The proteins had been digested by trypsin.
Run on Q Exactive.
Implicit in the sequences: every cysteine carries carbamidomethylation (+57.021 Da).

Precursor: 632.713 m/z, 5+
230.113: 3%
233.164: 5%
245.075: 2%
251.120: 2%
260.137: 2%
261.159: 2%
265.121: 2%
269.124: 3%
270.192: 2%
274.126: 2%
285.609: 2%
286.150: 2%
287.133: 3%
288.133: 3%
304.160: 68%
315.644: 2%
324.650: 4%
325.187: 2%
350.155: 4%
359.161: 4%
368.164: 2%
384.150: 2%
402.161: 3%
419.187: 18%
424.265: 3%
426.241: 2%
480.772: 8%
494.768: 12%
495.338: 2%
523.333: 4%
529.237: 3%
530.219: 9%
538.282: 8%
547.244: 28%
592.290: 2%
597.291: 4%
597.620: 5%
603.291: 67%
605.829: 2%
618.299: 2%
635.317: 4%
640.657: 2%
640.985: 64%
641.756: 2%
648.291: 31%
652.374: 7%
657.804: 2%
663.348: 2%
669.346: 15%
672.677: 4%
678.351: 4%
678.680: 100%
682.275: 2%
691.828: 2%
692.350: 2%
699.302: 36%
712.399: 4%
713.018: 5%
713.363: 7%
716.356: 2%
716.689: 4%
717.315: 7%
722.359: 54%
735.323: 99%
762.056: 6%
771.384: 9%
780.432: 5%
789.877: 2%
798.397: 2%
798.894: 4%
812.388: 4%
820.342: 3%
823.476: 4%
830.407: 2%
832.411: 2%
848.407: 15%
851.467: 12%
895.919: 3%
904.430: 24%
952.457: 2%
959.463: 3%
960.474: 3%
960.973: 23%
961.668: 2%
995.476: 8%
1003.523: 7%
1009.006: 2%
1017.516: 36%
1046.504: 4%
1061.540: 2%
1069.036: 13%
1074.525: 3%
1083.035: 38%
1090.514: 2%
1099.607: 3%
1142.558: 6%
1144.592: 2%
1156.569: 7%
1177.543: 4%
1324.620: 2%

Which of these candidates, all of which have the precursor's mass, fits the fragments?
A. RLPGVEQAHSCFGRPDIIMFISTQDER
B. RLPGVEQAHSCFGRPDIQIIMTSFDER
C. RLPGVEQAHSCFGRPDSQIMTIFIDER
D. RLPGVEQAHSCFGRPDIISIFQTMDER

A; RLPGVEQAHSCFGRPDIIMFISTQDER.

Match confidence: 99%
Annotated peaks: 230.113 = TQ internal, 233.164 = FI-CO internal, 245.075 = DE internal, 261.159 = FI internal, 265.121 = y4-H2O++, 270.192 = b2, 274.126 = y4++, 286.150 = y2-H2O, 287.133 = y2-NH3, 304.160 = y2, 315.644 = y5-H2O++, 324.650 = y5++, 359.161 = y6-H2O++, 368.164 = y6++, 402.161 = y3-NH3, 419.187 = y3, 424.265 = b4, 426.241 = b8++, 494.768 = b9++, 495.338 = a5, 523.333 = b5, 529.237 = y4-H2O, 530.219 = y4-NH3, 538.282 = b10++, 547.244 = y4, 603.291 = b16+++, 618.299 = b11++, 640.985 = b17+++, 648.291 = y5, 652.374 = b6, 678.680 = b18+++, 691.828 = b12++, 717.315 = y6-H2O, 722.359 = b19+++, 735.323 = y6, 771.384 = b20+++, 780.432 = b7, 789.877 = b14-NH3++, 798.397 = b14++, 798.894 = b14++ isotope, 823.476 = a8, 848.407 = y7, 851.467 = b8, 895.919 = b16-NH3++, 904.430 = b16++, 952.457 = b17-NH3++, 960.973 = b17++, 995.476 = y8, 1009.006 = b18-NH3++, 1017.516 = b18++, 1074.525 = b19-NH3++, 1083.035 = b19++, 1156.569 = b20++